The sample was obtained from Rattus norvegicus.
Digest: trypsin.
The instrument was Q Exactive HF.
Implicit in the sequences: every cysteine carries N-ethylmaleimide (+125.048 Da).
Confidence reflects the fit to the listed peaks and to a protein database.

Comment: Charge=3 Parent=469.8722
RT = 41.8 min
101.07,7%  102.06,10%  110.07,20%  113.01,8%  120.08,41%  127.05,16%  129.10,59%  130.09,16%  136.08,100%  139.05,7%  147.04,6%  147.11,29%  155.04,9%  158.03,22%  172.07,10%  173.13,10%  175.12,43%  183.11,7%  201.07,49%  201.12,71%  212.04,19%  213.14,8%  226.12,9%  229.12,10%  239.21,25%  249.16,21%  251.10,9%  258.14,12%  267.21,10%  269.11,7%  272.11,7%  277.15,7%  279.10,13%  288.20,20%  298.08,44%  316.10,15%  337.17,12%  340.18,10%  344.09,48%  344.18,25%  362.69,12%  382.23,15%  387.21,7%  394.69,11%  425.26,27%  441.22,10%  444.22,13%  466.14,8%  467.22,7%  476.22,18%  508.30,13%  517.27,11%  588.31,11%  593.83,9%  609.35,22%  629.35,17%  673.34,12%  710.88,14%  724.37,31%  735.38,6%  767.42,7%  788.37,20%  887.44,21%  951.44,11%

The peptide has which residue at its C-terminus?
The residue is arginine (R).

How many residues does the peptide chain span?
Length: 10 residues.

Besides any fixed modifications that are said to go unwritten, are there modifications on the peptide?
Yes. The peptide carries the following: oxidation on M7.

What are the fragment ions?
175.12 y1 +R
288.20 y2 +L
425.26 y3 +H
213.14 y3^2+
673.34 y5 +TM[Oxidation]
337.17 y5^2+
788.37 y6 +D
394.69 y6^2+
951.44 y7 +Y
476.22 y7^2+
344.09 b2 +CD
508.30 y4-CH4SO
609.35 y5-CH4SO
724.37 y6-CH4SO
362.69 y6-CH4SO^2+
887.44 y7-CH4SO
444.22 y7-CH4SO^2+
467.22 y7-H2O^2+
201.07 a1
316.10 a2
110.07 imm(H)
136.08 imm(Y)

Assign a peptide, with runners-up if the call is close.
#1 CDIYDTM[Oxidation]HLR (0.99)

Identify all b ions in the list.
b2.

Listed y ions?
y1, y2, y3, y5, y6 and y7.

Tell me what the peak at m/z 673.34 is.
At m/z 673.34: y5, corresponding to the last 5 residues (TMHLR), charge 1+.